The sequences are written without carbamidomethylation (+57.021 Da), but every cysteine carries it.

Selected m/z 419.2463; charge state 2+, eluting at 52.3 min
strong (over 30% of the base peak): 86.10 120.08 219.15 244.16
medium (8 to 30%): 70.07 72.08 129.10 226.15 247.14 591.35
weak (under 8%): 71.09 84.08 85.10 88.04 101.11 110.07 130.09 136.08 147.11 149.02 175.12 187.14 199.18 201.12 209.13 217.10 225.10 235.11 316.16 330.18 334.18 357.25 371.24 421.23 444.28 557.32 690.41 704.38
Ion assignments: 147.11 = y1; 244.16 = y2; 357.25 = y3; 444.28 = y4; 591.35 = y5; 690.41 = y6; 247.14 = b2; 129.10 = y1-H2O; 130.09 = y1-NH3; 226.15 = y2-H2O; 219.15 = a2; 201.12 = int. SI; 217.10 = int. FS-H2O; 235.11 = int. FS; 316.16 = int. VFS-H2O; 334.18 = int. VFS; 70.07 = imm. P; 72.08 = imm. V; 84.08 = imm. K-NH3; 86.10 = imm. L/I; 101.11 = imm. K; 120.08 = imm. F
Peptide candidates: {"FVFSIPK": "99%"}
Formula: C43H64N8O9
Bonds covered: 6 of 6
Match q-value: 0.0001
Taxon: Phaeodactylum tricornutum
Observed mass: 836.478 Da

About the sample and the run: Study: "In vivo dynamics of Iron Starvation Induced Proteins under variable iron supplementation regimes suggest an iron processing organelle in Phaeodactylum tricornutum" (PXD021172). Source species: Phaeodactylum tricornutum. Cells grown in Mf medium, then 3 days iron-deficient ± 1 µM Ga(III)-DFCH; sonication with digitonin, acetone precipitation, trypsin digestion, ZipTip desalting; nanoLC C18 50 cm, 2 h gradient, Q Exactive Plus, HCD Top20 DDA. Experimental condition: material: cells. Protease used: trypsin. For these measurements the instrument was Q Exactive Plus.